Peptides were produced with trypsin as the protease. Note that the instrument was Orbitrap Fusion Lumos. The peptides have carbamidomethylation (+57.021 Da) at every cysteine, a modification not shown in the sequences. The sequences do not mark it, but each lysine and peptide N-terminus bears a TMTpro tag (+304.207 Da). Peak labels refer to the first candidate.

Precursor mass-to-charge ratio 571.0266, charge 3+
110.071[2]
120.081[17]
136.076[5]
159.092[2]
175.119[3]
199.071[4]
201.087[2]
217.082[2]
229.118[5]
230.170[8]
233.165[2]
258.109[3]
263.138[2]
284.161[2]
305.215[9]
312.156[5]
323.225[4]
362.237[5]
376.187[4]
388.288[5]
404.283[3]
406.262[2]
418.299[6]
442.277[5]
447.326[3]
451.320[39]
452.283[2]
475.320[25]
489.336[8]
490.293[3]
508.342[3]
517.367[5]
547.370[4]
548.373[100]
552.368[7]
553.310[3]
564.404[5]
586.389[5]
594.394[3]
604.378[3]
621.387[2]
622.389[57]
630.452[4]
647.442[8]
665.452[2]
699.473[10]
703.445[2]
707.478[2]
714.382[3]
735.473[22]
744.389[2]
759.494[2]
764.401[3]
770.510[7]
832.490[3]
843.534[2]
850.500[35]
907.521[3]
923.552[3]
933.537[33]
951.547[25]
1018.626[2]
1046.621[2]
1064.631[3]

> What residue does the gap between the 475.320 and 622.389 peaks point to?
The step is 147.069; phenylalanine (F) has residue mass 147.068 and matches it.

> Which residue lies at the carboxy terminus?
Lysine, written K.

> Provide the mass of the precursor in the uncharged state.
Taking the proton mass 1.00728 off the m/z and then multiplying by 3 gives 1710.058 Da.

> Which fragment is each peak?
mz,ion
451.320,y1
548.373,y2
647.442,y3
362.237,b1
475.320,b2
622.389,b3
735.473,b4
850.500,b5
951.547,b6
1064.631,b7
604.378,b3-H2O
832.490,b5-H2O
933.537,b6-H2O
1046.621,b7-H2O
447.326,a2
594.394,a3
707.478,a4
923.552,a6
199.071,internal DT-H2O
217.082,internal DT
229.118,internal LD
376.187,internal FLD
120.081,imm. F
305.215,tag ion

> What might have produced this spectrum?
{"GIFLDTIVPK": "99%"}

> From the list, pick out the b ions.
b1, b2, b3, b4, b5, b6 and b7.

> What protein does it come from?
Bone morphogenetic protein 1 (Bmp1, P98063), residues 285 to 294.